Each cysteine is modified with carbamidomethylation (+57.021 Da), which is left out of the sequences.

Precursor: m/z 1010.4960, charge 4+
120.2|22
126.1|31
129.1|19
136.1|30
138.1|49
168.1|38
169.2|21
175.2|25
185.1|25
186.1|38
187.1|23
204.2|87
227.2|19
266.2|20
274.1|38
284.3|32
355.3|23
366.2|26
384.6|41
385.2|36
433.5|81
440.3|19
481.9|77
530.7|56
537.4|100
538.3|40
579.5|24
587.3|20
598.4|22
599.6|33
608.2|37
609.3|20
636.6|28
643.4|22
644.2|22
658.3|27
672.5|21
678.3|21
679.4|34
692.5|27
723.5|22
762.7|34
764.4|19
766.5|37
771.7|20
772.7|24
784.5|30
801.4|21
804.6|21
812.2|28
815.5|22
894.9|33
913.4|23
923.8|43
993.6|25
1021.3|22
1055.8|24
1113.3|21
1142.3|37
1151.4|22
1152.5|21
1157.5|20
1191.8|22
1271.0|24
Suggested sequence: GS[+79.9663]PPRPPPPPPLLGTVSSPSSS[+79.9663]PTHLWTGEVSAAPPPAR (toss-up, 40%) or GS[+79.9663]PPRPPPPPPLLGTVSS[+79.9663]PSSSPTHLWTGEVSAAPPPAR (long shot, 20%) or GS[+79.9663]PPRPPPPPPLLGTVSSPSS[+79.9663]SPTHLWTGEVSAAPPPAR (long shot, 10%) or GS[+79.9663]PPRPPPPPPLLGTVSSPS[+79.9663]SSPTHLWTGEVSAAPPPAR (long shot, 10%) or something else (long shot, 20%)
The fragments leave the site open.
Neutral mass: 4037.955 Da
Labelled peaks (top candidate):
y5: 537.4
b9-H3PO4 2+ or y9 2+: 433.5
b10-H3PO4 2+: 481.9
b10 2+ or b11-H3PO4 2+: 530.7
y27 3+: 923.8
y5 iso1: 538.3
y8: 766.5
y6: 608.2
y7: 679.4
b13 2+: 692.5
y1: 175.2
b11 2+: 579.5
y19 2+: 1021.3
b13-H3PO4 2+: 643.4
b17-H3PO4 2+: 815.5
y23-H3PO4 2+: 1151.4
y21 2+: 1113.3
b11: 1157.5
y4: 440.3

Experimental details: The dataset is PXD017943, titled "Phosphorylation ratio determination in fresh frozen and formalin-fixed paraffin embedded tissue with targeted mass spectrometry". organism=Homo sapiens. The sample: material: fresh frozen brain tissue; clinical group: normal brain. Instrument | Orbitrap Fusion Lumos. Fragment masses are of low resolution, good to about 0.5 m/z.